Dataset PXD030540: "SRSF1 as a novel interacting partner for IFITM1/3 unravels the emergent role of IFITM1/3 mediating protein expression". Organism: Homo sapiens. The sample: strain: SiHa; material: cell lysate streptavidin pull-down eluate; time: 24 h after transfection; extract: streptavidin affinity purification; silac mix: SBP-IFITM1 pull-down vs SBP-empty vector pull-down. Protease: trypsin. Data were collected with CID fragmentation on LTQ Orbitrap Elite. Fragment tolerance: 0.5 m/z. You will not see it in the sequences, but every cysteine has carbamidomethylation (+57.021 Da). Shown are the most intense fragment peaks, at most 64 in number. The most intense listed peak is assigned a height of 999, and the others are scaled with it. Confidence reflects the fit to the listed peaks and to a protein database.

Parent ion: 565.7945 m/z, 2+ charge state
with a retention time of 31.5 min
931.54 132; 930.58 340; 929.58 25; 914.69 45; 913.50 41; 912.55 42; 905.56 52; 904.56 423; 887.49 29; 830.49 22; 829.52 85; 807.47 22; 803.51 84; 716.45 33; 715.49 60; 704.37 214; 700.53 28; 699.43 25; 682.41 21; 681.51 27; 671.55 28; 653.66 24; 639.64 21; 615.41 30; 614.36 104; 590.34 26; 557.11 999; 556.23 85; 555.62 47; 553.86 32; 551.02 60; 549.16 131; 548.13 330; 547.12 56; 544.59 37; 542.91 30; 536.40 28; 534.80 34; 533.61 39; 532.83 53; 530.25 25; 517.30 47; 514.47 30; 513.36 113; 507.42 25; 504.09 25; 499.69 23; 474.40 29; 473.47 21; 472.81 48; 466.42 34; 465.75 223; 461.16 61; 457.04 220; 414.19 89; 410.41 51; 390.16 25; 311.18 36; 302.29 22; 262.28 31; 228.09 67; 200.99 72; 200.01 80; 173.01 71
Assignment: SITNTTVCTK(+6) 0.99
PTMs: a heavy SILAC label on K10
Chemical formula: C39[13C]6H81N13O18S
Theoretical neutral mass: 1129.5745 Da
Backbone bonds with an ion: 6 of 9
Protein: Splicing factor 1 (SF1, Q15637)
Protein positions: 272-281
Organism: Homo sapiens
Observed mass: 1129.574 Da
Residues whose order the peaks leave open: S1-I2, C8-K10
Fragment annotation: 414.19 is y(3), 513.36 is y(4), 614.36 is y(5), 715.49 is y(6), 829.52 is y(7), 930.58 is y(8), 465.75 is y(8) 2+, 302.29 is b(3), 517.30 is b(5), 912.55 is y(8)-H2O, 457.04 is y(8)-H2O 2+, 699.43 is b(7)-H2O, 590.34 is a(6), 557.11 is prec-H2O 2+, 514.47 is y(4) isotope, 615.41 is y(5) isotope, 716.45 is y(6) isotope, 830.49 is y(7) isotope, 931.54 is y(8) isotope